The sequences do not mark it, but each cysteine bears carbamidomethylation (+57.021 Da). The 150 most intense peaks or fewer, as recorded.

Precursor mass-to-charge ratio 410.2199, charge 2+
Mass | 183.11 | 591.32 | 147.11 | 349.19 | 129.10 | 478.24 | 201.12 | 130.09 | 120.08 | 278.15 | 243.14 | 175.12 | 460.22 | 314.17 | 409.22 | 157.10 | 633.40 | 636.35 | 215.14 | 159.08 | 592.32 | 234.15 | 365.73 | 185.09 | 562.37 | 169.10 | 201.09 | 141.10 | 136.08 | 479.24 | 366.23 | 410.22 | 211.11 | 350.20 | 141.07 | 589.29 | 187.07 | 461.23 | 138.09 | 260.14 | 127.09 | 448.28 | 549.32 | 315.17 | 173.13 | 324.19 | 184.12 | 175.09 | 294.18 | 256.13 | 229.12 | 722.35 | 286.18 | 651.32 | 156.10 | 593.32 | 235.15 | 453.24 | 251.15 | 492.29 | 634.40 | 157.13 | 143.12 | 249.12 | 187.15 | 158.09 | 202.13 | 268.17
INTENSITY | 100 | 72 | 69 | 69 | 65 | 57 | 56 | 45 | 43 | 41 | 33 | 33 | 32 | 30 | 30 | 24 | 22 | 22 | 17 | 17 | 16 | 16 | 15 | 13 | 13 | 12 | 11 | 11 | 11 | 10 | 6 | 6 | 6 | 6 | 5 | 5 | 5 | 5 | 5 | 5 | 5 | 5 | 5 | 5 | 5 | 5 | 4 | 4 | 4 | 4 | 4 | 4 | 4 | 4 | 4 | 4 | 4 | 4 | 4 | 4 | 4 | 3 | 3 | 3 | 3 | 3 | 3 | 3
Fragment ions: 147.11 (y1); 278.15 (y2); 349.19 (y3); 478.24 (y4); 591.32 (y5); 229.12 (b2); 129.10 (y1-H2O); 130.09 (y1-NH3); 260.14 (y2-H2O); 460.22 (y4-H2O); 211.11 (b2-H2O); 324.19 (b3-H2O); 453.24 (b4-H2O); 201.12 (a2); 410.22 (parent++); 201.09 (internal-EA); 215.14 (internal-LE-CO); 243.14 (internal-LE); 314.17 (internal-LEA); 202.13 (a2 13C); 315.17 (internal-LEA 13C); 350.20 (y3 13C); 461.23 (y4-H2O 13C); 479.24 (y4 13C); 592.32 (y5 13C)
Ranked matches: {"EVLEAMK": 0.99}
Chemical formula: C35H62N8O12S
Theoretical neutral mass: 818.4208 Da
Share of listed intensity explained: 57%
Bond coverage: 5 of 6
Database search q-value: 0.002
Species: Arabidopsis thaliana
Observed mass: 818.425 Da

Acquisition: Source species: Arabidopsis thaliana. Soluble protein extracts from 6-day-old seedlings grown on plates with or without the plastid translation inhibitor lincomycin were analysed by DDA proteomics to find chloroplast transit peptide fragments. Wild type and gun1 mutants were compared; the runs here are wild type (Col-0) only. Recorded for this sample: strain: Col-0; genotype: wild type; material: seedlings (cotyledons); treatment: lincomycin; time: 6 days after sowing; extract: soluble protein fraction. Enzyme used for proteolysis: trypsin. Tandem mass spectra were obtained on Q Exactive.